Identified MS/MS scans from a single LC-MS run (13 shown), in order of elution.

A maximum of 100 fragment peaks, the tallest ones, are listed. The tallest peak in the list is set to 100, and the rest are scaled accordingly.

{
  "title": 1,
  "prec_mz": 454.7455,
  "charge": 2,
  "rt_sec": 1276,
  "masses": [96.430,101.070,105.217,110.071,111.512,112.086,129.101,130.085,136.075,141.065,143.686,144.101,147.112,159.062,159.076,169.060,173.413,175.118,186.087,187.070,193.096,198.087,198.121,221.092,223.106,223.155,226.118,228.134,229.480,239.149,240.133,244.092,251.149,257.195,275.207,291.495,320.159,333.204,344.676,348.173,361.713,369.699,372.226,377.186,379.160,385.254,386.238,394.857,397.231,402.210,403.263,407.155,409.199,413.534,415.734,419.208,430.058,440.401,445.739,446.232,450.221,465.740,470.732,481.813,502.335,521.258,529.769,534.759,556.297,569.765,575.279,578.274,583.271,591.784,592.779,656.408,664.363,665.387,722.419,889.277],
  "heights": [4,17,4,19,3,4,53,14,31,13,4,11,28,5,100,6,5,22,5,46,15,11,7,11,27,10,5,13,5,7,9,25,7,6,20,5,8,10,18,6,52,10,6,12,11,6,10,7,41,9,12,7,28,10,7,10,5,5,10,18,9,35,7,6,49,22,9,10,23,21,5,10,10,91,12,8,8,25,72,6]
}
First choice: DAGYVQKK [99%]
Mods: none
Molecular formula: C40H65N11O13
Share of listed intensity explained: 54%
Fragment ions: [(101.070, "Imm-Q"), (129.101, "y(1)-18"), (130.085, "y(1)-17"), (136.075, "Imm-Y"), (147.112, "y(1)"), (159.076, "a(2)"), (169.060, "b(2)-18"), (187.070, "b(2)"), (193.096, "int(GY-28)"), (221.092, "int(GY)"), (228.134, "int(VQ)"), (244.092, "b(3)"), (257.195, "y(2)-18"), (275.207, "y(2)"), (320.159, "int(GYV)"), (333.204, "y(5)(2+)"), (361.713, "y(6)(2+)"), (379.160, "a(4)"), (385.254, "y(3)-18"), (386.238, "y(3)-17"), (397.231, "y(7)(2+)"), (403.263, "y(3)"), (407.155, "b(4)"), (445.739, "parent-18(2+)"), (446.232, "parent-17(2+)"), (502.335, "y(4)"), (665.387, "y(5)"), (722.419, "y(6)")]

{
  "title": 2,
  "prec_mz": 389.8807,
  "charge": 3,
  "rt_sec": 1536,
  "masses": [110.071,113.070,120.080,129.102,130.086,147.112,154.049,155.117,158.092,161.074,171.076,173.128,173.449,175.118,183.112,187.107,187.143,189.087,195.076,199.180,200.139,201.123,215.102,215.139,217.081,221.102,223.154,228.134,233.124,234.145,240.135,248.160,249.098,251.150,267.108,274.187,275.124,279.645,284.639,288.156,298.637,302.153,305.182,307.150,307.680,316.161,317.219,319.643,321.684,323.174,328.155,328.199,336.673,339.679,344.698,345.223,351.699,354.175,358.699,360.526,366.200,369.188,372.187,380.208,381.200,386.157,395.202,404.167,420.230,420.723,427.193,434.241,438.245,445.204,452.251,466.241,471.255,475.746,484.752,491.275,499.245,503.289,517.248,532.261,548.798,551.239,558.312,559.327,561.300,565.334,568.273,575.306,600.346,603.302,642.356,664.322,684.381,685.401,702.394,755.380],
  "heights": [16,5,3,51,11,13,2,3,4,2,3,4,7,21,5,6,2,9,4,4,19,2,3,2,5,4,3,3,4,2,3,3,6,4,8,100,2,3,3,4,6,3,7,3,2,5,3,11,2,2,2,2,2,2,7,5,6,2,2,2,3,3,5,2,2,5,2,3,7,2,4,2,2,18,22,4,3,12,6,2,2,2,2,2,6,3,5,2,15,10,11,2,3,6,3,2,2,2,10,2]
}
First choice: AKEHHIFGTK [99%]
Mods: none
Molecular formula: C53H82N16O14
Share of listed intensity explained: 40%
Fragment ions: [(110.071, "Imm-H"), (120.080, "Imm-F"), (129.102, "y(1)-18"), (130.086, "y(1)-17"), (147.112, "y(1)"), (183.112, "b(2)-17"), (200.139, "b(2)"), (248.160, "y(2)"), (288.156, "y(3)-17"), (302.153, "b(5)(2+)"), (305.182, "y(3)"), (351.699, "y(6)(2+)"), (358.699, "b(6)(2+)"), (366.200, "y(9)(3+)"), (386.157, "int(EHH-18)"), (395.202, "int(KEH)"), (404.167, "int(EHH)"), (420.230, "y(7)(2+)"), (434.241, "y(4)-18"), (438.245, "a(4)"), (452.251, "y(4)"), (466.241, "b(4)"), (475.746, "y(8)-18(2+)"), (484.752, "y(8)(2+)"), (517.248, "int(EHHI)"), (532.261, "int(KEHH)"), (548.798, "y(9)(2+)"), (565.334, "y(5)"), (575.306, "a(5)"), (603.302, "b(5)"), (684.381, "y(6)-18"), (702.394, "y(6)")]

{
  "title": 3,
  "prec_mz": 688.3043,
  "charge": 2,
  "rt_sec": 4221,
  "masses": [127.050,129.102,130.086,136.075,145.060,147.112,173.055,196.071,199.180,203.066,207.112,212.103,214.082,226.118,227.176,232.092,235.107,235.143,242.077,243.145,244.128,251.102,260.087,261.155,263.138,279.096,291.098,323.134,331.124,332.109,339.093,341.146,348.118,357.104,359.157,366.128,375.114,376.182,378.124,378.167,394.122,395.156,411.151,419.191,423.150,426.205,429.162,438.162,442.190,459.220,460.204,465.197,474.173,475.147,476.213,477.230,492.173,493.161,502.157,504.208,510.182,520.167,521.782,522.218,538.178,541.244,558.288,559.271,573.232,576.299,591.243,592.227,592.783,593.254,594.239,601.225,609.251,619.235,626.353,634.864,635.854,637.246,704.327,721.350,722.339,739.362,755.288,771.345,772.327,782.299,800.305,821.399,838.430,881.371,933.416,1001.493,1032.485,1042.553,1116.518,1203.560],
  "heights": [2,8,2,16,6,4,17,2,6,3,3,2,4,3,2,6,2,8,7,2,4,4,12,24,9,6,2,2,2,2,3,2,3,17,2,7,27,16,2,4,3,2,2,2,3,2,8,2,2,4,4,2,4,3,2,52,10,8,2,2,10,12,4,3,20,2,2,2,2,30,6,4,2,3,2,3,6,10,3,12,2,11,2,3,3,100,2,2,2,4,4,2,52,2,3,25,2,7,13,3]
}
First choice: DGSDYVYVTDNK [99%]
Mods: none
Molecular formula: C59H86N14O24
Share of listed intensity explained: 79%
Fragment ions: [(129.102, "y(1)-18"), (130.086, "y(1)-17"), (136.075, "Imm-Y"), (145.060, "a(2)"), (147.112, "y(1)"), (173.055, "b(2)"), (203.066, "int(SD)"), (232.092, "a(3)"), (235.143, "int(YV-28)"), (242.077, "b(3)-18"), (243.145, "y(2)-18"), (244.128, "y(2)-17"), (251.102, "int(DY-28)"), (260.087, "b(3)"), (261.155, "y(2)"), (263.138, "int(YV)"), (279.096, "int(DY)"), (331.124, "int(TDN)"), (348.118, "int(SDY-18)"), (357.104, "b(4)-18"), (359.157, "y(3)-17"), (366.128, "int(SDY)"), (375.114, "b(4)"), (376.182, "y(3)"), (378.167, "int(DYV)"), (423.150, "int(GSDY)"), (426.205, "int(YVY)"), (459.220, "y(4)-18"), (460.204, "y(4)-17"), (465.197, "int(SDYV)"), (477.230, "y(4)"), (510.182, "a(5)"), (520.167, "b(5)-18"), (538.178, "b(5)"), (558.288, "y(5)-18"), (559.271, "y(5)-17"), (576.299, "y(5)"), (609.251, "a(6)"), (619.235, "b(6)-18"), (637.246, "b(6)"), (721.350, "y(6)-18"), (722.339, "y(6)-17"), (739.362, "y(6)"), (782.299, "b(7)-18"), (800.305, "b(7)"), (821.399, "y(7)-17"), (838.430, "y(7)"), (881.371, "b(8)-18"), (1001.493, "y(8)"), (1116.518, "y(9)"), (1203.560, "y(10)")]

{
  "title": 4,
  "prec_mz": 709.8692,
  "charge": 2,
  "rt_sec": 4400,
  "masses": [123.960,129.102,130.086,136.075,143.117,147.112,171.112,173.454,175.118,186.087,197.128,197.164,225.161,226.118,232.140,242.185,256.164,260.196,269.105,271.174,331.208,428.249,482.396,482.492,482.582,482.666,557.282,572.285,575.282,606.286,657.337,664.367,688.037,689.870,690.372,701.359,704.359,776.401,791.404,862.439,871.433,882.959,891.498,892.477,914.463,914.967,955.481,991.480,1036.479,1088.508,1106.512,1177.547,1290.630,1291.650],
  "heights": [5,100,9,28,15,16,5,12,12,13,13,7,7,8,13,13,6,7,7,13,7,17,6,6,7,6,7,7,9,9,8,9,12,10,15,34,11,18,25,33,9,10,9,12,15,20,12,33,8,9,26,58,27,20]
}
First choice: KLADEASC[+58.0055]VIVGR [90%]
Fragment ions: [(175.118, "y(1)"), (225.161, "b(2)-17"), (232.140, "y(2)"), (242.185, "b(2)"), (331.208, "y(3)"), (428.249, "b(4)"), (557.282, "b(5)"), (701.359, "parent-17(2+)"), (791.404, "y(7)"), (862.439, "y(8)"), (991.480, "y(9)"), (1088.508, "b(10)"), (1106.512, "y(10)"), (1177.547, "y(11)"), (1290.630, "y(12)")]

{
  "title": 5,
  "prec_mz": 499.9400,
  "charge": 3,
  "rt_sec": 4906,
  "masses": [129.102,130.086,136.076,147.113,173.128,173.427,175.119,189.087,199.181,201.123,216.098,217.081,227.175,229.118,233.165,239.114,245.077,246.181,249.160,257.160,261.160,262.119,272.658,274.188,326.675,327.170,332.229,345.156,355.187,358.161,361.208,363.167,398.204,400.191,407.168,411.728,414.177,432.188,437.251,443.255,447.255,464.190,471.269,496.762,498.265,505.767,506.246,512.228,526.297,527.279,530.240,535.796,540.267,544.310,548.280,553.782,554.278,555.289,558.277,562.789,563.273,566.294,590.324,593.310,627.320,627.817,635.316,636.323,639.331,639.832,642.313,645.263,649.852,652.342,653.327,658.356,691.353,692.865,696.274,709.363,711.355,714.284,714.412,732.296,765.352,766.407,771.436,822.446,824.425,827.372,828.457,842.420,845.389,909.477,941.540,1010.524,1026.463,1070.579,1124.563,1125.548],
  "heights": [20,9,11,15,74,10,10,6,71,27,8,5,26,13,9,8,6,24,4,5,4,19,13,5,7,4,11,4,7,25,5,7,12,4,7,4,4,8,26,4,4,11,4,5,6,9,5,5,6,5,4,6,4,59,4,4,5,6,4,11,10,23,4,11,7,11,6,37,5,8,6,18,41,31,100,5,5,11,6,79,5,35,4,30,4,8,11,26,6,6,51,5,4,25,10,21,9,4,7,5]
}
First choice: ILFNTSIGPGHDVK [99%]
Mods: none
Molecular formula: C68H108N18O20
Share of listed intensity explained: 41%
Fragment ions: [(129.102, "y(1)-18"), (130.086, "y(1)-17"), (147.113, "y(1)"), (199.181, "a(2)"), (227.175, "b(2)"), (246.181, "y(2)"), (326.675, "y(6)(2+)"), (345.156, "int(FNT-18)"), (355.187, "y(7)(2+)"), (361.208, "y(3)"), (363.167, "int(FNT)"), (407.168, "int(PGHD)"), (411.728, "y(8)(2+)"), (496.762, "y(10)-18(2+)"), (498.265, "y(4)"), (505.767, "y(10)(2+)"), (553.782, "y(11)-18(2+)"), (554.278, "y(11)-17(2+)"), (555.289, "y(5)"), (562.789, "y(11)(2+)"), (627.320, "y(12)-18(2+)"), (635.316, "y(6)-17"), (636.323, "y(12)(2+)"), (652.342, "y(6)"), (658.356, "b(6)-18"), (691.353, "y(7)-18"), (692.865, "y(13)(2+)"), (709.363, "y(7)"), (771.436, "b(7)-18"), (822.446, "y(8)"), (828.457, "b(8)-18"), (909.477, "y(9)"), (1010.524, "y(10)"), (1124.563, "y(11)")]

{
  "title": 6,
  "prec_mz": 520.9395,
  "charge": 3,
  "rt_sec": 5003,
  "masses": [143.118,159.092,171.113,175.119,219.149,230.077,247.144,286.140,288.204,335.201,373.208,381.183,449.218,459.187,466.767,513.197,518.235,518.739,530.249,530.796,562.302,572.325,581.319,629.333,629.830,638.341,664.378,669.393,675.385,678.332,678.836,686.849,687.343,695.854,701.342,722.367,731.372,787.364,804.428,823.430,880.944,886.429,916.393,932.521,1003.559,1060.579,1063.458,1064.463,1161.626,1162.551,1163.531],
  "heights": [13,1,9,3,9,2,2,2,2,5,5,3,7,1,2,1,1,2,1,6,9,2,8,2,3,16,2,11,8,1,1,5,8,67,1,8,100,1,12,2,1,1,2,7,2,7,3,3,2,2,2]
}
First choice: VADNTGAKELLC[+58.0055]IR [90%]
Fragment ions: [(143.118, "a(2)"), (171.113, "b(2)"), (175.119, "y(1)"), (230.077, "int(DN)"), (286.140, "b(3)"), (288.204, "y(2)"), (449.218, "y(3)"), (466.767, "y(7)(2+)"), (530.796, "y(9)(2+)"), (562.302, "y(4)"), (581.319, "y(10)(2+)"), (629.333, "y(11)-18(2+)"), (629.830, "y(11)-17(2+)"), (638.341, "y(11)(2+)"), (675.385, "y(5)"), (686.849, "y(12)-18(2+)"), (687.343, "y(12)-17(2+)"), (695.854, "y(12)(2+)"), (722.367, "y(13)-18(2+)"), (731.372, "y(13)(2+)"), (804.428, "y(6)"), (886.429, "b(9)"), (932.521, "y(7)"), (1003.559, "y(8)"), (1060.579, "y(9)"), (1161.626, "y(10)")]

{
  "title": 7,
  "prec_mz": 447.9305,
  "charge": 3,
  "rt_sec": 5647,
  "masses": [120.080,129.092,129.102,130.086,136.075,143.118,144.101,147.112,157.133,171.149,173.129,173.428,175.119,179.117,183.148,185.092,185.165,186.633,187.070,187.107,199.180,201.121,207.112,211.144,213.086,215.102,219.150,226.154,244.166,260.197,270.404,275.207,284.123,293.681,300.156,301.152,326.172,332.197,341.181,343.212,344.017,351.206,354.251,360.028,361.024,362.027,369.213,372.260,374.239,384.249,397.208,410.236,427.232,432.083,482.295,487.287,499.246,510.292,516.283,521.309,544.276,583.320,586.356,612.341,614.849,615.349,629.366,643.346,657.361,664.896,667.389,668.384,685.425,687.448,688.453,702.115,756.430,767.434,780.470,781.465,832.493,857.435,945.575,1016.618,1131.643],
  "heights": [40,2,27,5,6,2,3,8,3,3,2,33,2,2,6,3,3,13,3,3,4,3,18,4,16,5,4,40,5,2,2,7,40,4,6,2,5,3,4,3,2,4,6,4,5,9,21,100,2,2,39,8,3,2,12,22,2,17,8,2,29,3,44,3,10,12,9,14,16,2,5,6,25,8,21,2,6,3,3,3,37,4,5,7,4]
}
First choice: LPDAIFVVDPKK [99%]
Mods: none
Molecular formula: C64H104N14O17
Share of listed intensity explained: 77%
Fragment ions: [(120.080, "Imm-F"), (129.102, "y(1)-18"), (130.086, "y(1)-17"), (147.112, "y(1)"), (183.148, "a(2)"), (185.092, "int(PD-28)"), (186.633, "y(3)(2+)"), (187.070, "int(DA)"), (187.107, "int(VD-28)"), (211.144, "b(2)"), (213.086, "int(PD)"), (215.102, "int(VD)"), (226.154, "int(PK)"), (275.207, "y(2)"), (284.123, "int(PDA)"), (293.681, "y(5)(2+)"), (300.156, "int(DAI)"), (326.172, "b(3)"), (332.197, "int(AIF)"), (341.181, "int(DPK)"), (343.212, "y(6)(2+)"), (354.251, "y(3)-18"), (369.213, "a(4)"), (372.260, "y(3)"), (397.208, "b(4)"), (410.236, "y(11)(3+)"), (482.295, "a(5)"), (487.287, "y(4)"), (510.292, "b(5)"), (544.276, "int(PDAIF)"), (586.356, "y(5)"), (614.849, "y(11)(2+)"), (615.349, "y(11)(2+) iso1"), (629.366, "a(6)"), (643.346, "int(PDAIFV)"), (657.361, "b(6)"), (685.425, "y(6)"), (756.430, "b(7)"), (832.493, "y(7)"), (945.575, "y(8)"), (1016.618, "y(9)"), (1131.643, "y(10)")]

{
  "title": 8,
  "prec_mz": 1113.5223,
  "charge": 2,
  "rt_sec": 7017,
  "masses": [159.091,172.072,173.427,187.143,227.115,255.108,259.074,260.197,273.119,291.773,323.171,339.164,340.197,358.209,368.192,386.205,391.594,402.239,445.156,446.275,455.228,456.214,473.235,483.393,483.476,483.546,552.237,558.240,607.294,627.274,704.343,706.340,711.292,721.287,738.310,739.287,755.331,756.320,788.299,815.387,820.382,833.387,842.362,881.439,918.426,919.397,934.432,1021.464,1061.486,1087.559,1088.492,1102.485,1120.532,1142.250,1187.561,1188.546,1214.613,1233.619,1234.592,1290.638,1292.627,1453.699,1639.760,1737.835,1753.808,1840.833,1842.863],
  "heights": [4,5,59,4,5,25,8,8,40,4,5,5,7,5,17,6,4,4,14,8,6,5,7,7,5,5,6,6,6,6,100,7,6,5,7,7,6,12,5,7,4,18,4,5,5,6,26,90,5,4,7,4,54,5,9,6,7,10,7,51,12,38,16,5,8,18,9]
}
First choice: GNTISNGEYGLVSTEPC[+58.0055]WIK [90%]
Fragment ions: [(159.091, "Imm-W"), (172.072, "b(2)"), (255.108, "b(3)-18"), (259.074, "int(PC[+58.0055])"), (260.197, "y(2)"), (273.119, "b(3)"), (358.209, "a(4)"), (368.192, "b(4)-18"), (386.205, "b(4)"), (445.156, "int(PC[+58.0055]W)"), (446.275, "y(3)"), (455.228, "b(5)-18"), (456.214, "b(5)-17"), (473.235, "b(5)"), (558.240, "int(PC[+58.0055]WI)"), (607.294, "y(4)"), (627.274, "b(7)-17"), (704.343, "y(5)"), (755.331, "b(8)-18"), (756.320, "b(8)-17"), (820.382, "y(14)(2+)"), (833.387, "y(6)"), (934.432, "y(7)"), (1021.464, "y(8)"), (1088.492, "b(11)-18"), (1120.532, "y(9)"), (1187.561, "b(12)-18"), (1188.546, "b(12)-17"), (1233.619, "y(10)"), (1290.638, "y(11)"), (1453.699, "y(12)"), (1639.760, "y(14)"), (1753.808, "y(15)"), (1840.833, "y(16)")]

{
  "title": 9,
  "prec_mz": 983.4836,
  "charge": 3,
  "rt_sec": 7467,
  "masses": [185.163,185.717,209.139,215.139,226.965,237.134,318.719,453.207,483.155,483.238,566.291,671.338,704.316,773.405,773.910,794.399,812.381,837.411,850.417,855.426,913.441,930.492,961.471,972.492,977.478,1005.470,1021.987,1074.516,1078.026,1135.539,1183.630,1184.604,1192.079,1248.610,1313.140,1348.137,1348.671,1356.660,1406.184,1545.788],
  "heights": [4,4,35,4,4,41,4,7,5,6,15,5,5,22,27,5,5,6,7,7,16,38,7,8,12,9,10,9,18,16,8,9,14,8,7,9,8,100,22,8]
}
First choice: HVSELIDLTDQERNDYFAEIAQVSR [90%]
Mods: none
Molecular formula: C127H198N36O45
Share of listed intensity explained: 61%
Fragment ions: [(209.139, "a(2)"), (215.139, "int(LT)"), (237.134, "b(2)"), (453.207, "b(4)"), (566.291, "b(5)"), (794.399, "b(7)"), (913.441, "y(15)(2+)"), (977.478, "parent-18(3+)"), (1078.026, "y(18)(2+)"), (1135.539, "y(19)(2+)"), (1183.630, "y(10)"), (1192.079, "y(20)(2+)"), (1248.610, "y(21)(2+)"), (1313.140, "y(22)(2+)"), (1348.137, "y(23)-17(2+)"), (1356.660, "y(23)(2+)"), (1406.184, "y(24)(2+)")]

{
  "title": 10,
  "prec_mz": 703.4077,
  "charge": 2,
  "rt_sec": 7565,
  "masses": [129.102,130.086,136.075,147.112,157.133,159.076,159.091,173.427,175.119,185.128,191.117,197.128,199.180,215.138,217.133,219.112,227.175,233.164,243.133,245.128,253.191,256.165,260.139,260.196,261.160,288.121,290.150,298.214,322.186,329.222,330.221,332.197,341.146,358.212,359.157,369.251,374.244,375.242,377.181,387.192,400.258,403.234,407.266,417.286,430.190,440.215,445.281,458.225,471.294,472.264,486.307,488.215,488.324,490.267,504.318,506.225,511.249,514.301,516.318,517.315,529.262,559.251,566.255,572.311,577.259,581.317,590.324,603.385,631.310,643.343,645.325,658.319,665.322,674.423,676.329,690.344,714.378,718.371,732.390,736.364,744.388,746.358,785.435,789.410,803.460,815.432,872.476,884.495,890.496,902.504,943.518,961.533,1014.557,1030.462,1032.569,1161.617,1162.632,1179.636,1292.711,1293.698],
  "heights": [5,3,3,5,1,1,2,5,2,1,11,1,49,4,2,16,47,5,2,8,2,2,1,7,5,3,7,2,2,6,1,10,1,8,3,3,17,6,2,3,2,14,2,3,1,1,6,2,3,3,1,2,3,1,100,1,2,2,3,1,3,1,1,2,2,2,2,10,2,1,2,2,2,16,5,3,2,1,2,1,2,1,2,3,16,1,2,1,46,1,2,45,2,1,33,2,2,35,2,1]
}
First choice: ILFAASEAVPFIK [99%]
Mods: none
Molecular formula: C69H108N14O17
Share of listed intensity explained: 83%
Fragment ions: [(129.102, "y(1)-18"), (130.086, "y(1)-17"), (147.112, "y(1)"), (159.076, "int(AS)"), (191.117, "int(FA-28)"), (197.128, "int(VP)"), (199.180, "a(2)"), (217.133, "int(PF-28)"), (219.112, "int(FA)"), (227.175, "b(2)"), (233.164, "int(LF-28)"), (245.128, "int(PF)"), (260.196, "y(2)"), (261.160, "int(LF)"), (290.150, "int(FAA)"), (332.197, "int(LFA)"), (358.212, "int(PFI)"), (359.157, "int(AASE)"), (374.244, "b(3)"), (377.181, "int(FAAS)"), (403.234, "int(LFAA)"), (407.266, "y(3)"), (417.286, "a(4)"), (445.281, "b(4)"), (472.264, "y(9)-18(2+)"), (486.307, "y(4)-18"), (488.324, "a(5)"), (504.318, "y(4)"), (516.318, "b(5)"), (581.317, "y(11)-18(2+)"), (590.324, "y(11)(2+)"), (603.385, "y(5)"), (674.423, "y(6)"), (714.378, "b(7)-18"), (732.390, "b(7)"), (803.460, "y(7)"), (884.495, "b(9)-18"), (890.496, "y(8)"), (902.504, "b(9)"), (943.518, "y(9)-18"), (961.533, "y(9)"), (1014.557, "y(10)-18"), (1032.569, "y(10)"), (1161.617, "y(11)-18"), (1179.636, "y(11)"), (1292.711, "y(12)")]

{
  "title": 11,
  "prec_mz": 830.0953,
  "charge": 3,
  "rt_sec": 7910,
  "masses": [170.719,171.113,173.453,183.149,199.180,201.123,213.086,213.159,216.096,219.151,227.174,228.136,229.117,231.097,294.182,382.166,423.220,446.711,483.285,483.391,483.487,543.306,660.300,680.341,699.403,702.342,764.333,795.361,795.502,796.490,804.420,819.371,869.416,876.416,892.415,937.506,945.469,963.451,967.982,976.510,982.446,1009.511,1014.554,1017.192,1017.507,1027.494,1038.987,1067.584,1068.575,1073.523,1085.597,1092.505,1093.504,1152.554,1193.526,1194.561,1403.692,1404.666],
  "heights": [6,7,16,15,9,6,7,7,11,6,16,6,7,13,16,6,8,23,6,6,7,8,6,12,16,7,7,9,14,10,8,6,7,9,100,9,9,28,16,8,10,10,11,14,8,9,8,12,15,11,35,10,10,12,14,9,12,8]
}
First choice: ILLSPFNGTAAPITEAPDEAFASR [90%]
Mods: none
Molecular formula: C112H174N28O36
Share of listed intensity explained: 47%
Fragment ions: [(199.180, "a(2)"), (201.123, "int(LS)"), (213.086, "int(PD)"), (227.174, "b(2)"), (231.097, "int(TE)"), (446.711, "y(8)(2+)"), (680.341, "y(6)"), (702.342, "y(13)(2+)"), (795.361, "y(7)"), (892.415, "y(8)"), (963.451, "y(9)"), (1014.554, "b(10)"), (1067.584, "b(11)-18"), (1068.575, "b(11)-17"), (1085.597, "b(11)"), (1092.505, "y(10)"), (1093.504, "y(10) iso1"), (1403.692, "y(13)")]

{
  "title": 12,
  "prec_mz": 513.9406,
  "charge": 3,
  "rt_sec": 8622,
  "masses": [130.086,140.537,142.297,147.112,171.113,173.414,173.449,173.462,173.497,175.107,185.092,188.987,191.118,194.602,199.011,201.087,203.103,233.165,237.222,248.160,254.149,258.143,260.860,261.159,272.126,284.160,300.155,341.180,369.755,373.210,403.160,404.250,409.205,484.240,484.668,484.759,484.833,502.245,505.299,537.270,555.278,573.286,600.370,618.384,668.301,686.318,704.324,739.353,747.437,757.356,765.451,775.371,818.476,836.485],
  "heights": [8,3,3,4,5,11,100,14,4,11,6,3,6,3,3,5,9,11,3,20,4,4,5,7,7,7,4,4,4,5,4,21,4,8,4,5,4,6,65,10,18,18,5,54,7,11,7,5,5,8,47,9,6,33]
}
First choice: TTVAEAMAFLTGVTK [99%]
Mods: none
Molecular formula: C68H114N16O22S
Share of listed intensity explained: 67%
Fragment ions: [(130.086, "y(1)-17"), (147.112, "y(1)"), (171.113, "int(VA)"), (175.107, "a(2)"), (185.092, "b(2)-18"), (201.087, "int(AE)"), (203.103, "b(2)"), (233.165, "int(FL-28)"), (248.160, "y(2)"), (258.143, "int(TGV)"), (261.159, "int(FL)"), (272.126, "int(AEA)"), (284.160, "b(3)-18"), (300.155, "int(VAE)"), (373.210, "b(4)"), (404.250, "y(4)"), (484.240, "b(5)-18"), (502.245, "b(5)"), (505.299, "y(5)"), (555.278, "b(6)-18"), (573.286, "b(6)"), (600.370, "y(6)-18"), (618.384, "y(6)"), (686.318, "b(7)-18"), (704.324, "b(7)"), (747.437, "y(7)-18"), (757.356, "b(8)-18"), (765.451, "y(7)"), (775.371, "b(8)"), (818.476, "y(8)-18"), (836.485, "y(8)")]

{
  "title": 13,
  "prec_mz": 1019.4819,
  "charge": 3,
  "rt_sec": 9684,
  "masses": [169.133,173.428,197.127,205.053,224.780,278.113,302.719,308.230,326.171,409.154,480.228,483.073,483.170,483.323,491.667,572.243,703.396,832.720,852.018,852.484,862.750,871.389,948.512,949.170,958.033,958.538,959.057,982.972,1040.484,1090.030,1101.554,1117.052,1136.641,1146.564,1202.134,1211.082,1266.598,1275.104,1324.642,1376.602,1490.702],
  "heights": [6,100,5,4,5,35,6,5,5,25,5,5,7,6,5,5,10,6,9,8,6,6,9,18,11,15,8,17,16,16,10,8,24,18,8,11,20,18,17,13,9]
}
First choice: YNMVQELVDGGTFLLNC[+58.0055]PWDKEGLEK [90%]
Fragment ions: [(278.113, "b(2)"), (409.154, "b(3)"), (703.396, "y(6)"), (982.972, "y(17)(2+)"), (1040.484, "y(18)(2+)"), (1101.554, "y(9)"), (1146.564, "y(20)(2+)"), (1211.082, "y(21)(2+)"), (1266.598, "y(22)-17(2+)"), (1275.104, "y(22)(2+)"), (1324.642, "y(23)(2+)"), (1376.602, "y(11)")]

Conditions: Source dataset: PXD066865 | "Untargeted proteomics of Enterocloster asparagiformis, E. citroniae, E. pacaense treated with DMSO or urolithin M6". Sample details: material: cell lysate; treatment: vehicle (DMSO); time: 4 h. The enzyme used for digestion was trypsin. Spectra from Orbitrap Fusion.